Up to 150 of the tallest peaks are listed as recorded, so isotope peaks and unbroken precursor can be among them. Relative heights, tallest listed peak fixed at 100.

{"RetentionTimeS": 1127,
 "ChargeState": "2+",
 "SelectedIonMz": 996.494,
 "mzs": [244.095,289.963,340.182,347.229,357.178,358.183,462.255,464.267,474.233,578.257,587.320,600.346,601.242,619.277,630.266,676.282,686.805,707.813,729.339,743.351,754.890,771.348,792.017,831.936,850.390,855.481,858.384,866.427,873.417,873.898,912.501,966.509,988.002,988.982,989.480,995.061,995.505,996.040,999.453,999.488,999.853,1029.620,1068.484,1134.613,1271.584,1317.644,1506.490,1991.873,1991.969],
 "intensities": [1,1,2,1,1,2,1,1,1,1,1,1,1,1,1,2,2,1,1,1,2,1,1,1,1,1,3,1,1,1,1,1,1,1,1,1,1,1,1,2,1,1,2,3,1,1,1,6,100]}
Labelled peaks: y3 (347.23), b3 (357.18), y4 (462.26), b5 (601.24), b6 (729.34), b7 (858.38), y15-H2O^2 (873.42), b15^2 (873.90), y10 (1134.61)
Best candidate: DLQEDKEPLFDSIDTVK
Confidence in the match: strong, 90%
Theoretical neutral mass: 1990.9735 Da
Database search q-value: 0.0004
Source protein: Argininosuccinate lyase (argH, B2UQD9)
Precursor neutral mass: 1990.973 Da
Order not fixed by the main ion series: D1-Q3, E4-D5, P8-I13, V16-K17

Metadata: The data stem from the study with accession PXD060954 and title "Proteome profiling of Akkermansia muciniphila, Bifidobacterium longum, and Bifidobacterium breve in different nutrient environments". Taxon: Akkermansia muciniphila ATCC BAA-835. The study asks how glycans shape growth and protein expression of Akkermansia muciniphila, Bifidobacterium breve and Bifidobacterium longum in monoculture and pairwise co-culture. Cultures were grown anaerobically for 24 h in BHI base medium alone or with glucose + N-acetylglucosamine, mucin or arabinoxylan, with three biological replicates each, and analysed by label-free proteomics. Conditions of this sample: strain: ATCC BAA-835; treatment: monoculture; medium: BHI base medium; material: cell pellet; time: 24 h. The proteins underwent trypsin digestion. MS/MS acquired on timsTOF Pro.